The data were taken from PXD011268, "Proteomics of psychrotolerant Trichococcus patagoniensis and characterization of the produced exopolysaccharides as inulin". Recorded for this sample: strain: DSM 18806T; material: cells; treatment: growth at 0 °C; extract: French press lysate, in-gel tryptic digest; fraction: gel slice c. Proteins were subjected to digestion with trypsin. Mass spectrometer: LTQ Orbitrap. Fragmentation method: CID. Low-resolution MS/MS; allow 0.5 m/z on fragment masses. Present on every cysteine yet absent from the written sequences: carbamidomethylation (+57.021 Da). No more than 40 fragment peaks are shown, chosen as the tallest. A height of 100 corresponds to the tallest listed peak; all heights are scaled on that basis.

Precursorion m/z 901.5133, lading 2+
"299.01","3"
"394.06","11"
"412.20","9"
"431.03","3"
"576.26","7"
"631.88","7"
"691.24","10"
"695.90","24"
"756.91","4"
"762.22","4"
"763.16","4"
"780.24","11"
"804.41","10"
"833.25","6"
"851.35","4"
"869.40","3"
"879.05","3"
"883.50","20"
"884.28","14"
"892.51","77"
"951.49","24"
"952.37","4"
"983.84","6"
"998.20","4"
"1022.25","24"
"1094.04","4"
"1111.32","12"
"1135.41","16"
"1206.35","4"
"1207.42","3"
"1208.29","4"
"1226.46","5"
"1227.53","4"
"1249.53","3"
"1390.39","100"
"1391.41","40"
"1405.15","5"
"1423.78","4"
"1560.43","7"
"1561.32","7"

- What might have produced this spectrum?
  QLGLPSALAFLDTLSQK
Match confidence: 99%
Competing matches: none

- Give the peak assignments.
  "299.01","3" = b3
"394.06","11" = b4-H2O
"412.20","9" = b4
"431.03","3" = none
"576.26","7" = y5
"631.88","7" = none
"691.24","10" = y6
"695.90","24" = y13++
"756.91","4" = none
"762.22","4" = b8-H2O
"763.16","4" = none
"780.24","11" = b8
"804.41","10" = y7
"833.25","6" = b9-H2O
"851.35","4" = b9
"869.40","3" = none
"879.05","3" = none
"883.50","20" = none
"884.28","14" = none
"892.51","77" = precursor-H2O++
"951.49","24" = y8
"952.37","4" = y8 iso1
"983.84","6" = none
"998.20","4" = b10
"1022.25","24" = y9
"1094.04","4" = none
"1111.32","12" = b11
"1135.41","16" = y10
"1206.35","4" = y11
"1207.42","3" = y11 iso1
"1208.29","4" = b12-H2O
"1226.46","5" = b12
"1227.53","4" = b12 iso1
"1249.53","3" = none
"1390.39","100" = y13
"1391.41","40" = y13 iso1
"1405.15","5" = none
"1423.78","4" = b14-NH3
"1560.43","7" = none
"1561.32","7" = none